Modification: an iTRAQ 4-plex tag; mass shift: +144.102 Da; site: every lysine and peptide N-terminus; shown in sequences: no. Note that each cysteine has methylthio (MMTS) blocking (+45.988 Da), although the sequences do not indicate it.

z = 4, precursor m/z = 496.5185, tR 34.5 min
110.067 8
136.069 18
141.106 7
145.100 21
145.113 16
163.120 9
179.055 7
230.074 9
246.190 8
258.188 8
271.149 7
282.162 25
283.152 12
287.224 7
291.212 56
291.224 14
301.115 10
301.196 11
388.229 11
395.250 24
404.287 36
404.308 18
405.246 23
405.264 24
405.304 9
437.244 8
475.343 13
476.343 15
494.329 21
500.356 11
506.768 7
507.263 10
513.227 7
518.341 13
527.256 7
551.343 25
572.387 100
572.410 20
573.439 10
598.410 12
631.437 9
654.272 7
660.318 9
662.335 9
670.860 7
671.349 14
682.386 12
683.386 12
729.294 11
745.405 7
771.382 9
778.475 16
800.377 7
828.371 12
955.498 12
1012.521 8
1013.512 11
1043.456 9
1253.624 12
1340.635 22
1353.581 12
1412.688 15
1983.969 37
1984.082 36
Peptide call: HIVGMTGDGVNDAPALK (almost certain)
PTMs: only the fixed ones | Formula: C80[13C]6H143N23[15N]2O26S | Calculated monoisotopic mass: 1982.0499 Da | Precursor error: -2.5 ppm | Backbone bonds with an ion: 8 of 16 | Observed mass: 1982.045 Da | Order not shown by the fragments: H1-I2, T6-D12, A15-L16
Labelled peaks:
m/z 291.212: y1
m/z 301.115: internal NDA
m/z 395.250: b2
m/z 475.343: y3
m/z 494.329: b3
m/z 551.343: b4
m/z 572.387: y4
m/z 682.386: b5
m/z 1340.635: b12

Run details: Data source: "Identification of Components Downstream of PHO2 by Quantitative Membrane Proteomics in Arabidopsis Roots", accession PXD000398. Source species: Arabidopsis thaliana. The study searched for proteins downstream of the ubiquitin-conjugating enzyme PHO2 in Arabidopsis roots. It used iTRAQ-labelled quantitative membrane proteomics, comparing wild type and the pho2 mutant under two phosphate growth conditions, with SCX-fractionated replicate sets. Root membrane proteins were digested with trypsin, labelled with iTRAQ 4-plex and fractionated by SCX. LC-MS/MS ran on a Waters Q-TOF Premier (replicate 1) or an AB SCIEX TripleTOF 5600 (replicates 2 and 3). Sample details: material: root; fraction: SCX fraction 48. The protease here was trypsin. Recorded on TripleTOF 5600.